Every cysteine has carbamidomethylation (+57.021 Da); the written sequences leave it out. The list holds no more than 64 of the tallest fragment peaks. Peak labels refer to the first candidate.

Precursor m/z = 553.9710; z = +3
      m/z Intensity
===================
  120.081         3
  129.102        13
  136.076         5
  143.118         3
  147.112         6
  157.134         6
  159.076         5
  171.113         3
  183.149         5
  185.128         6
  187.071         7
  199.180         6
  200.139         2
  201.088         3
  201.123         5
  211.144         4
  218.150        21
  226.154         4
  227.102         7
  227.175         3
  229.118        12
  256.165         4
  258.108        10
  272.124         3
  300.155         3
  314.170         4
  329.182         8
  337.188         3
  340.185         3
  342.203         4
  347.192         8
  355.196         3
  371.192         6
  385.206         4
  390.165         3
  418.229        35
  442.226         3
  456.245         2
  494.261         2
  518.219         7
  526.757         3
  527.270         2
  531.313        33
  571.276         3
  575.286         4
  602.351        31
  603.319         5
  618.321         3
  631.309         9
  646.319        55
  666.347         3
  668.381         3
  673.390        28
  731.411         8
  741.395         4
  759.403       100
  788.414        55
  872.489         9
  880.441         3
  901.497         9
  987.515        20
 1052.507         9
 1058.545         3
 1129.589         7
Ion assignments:
147.112  y1 +K
218.150  y2 +A
347.192  y3 +E
418.229  y4 +A
531.313  y5 +I
602.351  y6 +A
673.390  y7 +A
788.414  y8 +D
901.497  y9 +L
226.154  b2 +KP
355.196  b3 +E
575.286  b5 +YG
646.319  b6 +A
759.403  b7 +L
872.489  b8 +L
987.515  b9 +D
494.261  b9++
1058.545  b10 +A
1129.589  b11 +A
129.102  y1-H2O
200.139  y2-H2O
201.123  y2-NH3
329.182  y3-H2O
337.188  b3-H2O
741.395  b7-H2O
618.321  a6
731.411  a7
157.134  internal AL-CO
159.076  internal DA-CO
185.128  internal AL
187.071  internal DA
199.180  internal LL-CO
201.088  internal AE
227.102  internal PE
227.175  internal LL
229.118  internal LD
256.165  internal AAI
258.108  internal DAA
272.124  internal AEA
300.155  internal LDA
314.170  internal IAE
342.203  internal LLD
371.192  internal LDAA
385.206  internal AIAE
390.165  internal PEY
631.309  internal PEYGAL
136.076  immonium Y
Potential peptides:
  KPEYGALLDAAIAEAK [confident, 99%]
Modified residues: none | Calculated mass: 1658.8879 Da | Mass error: +1.9 ppm | Share of listed intensity explained: 90% | Protein match: Transaldolase (SMACR_05032, A0A8S9A325) | Position in protein: 46-61 | Taxon: Sordaria macrospora

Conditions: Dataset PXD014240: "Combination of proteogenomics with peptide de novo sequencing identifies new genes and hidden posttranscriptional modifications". The specimen is from Sordaria macrospora. Conditions of this sample: strain: R19027 (wild type); genotype: wild type; genome: PRJNA391581; material: mycelium; time: 7 days; medium: BMM liquid medium; method: trypsin digestion, pH 8. The protease used was trypsin.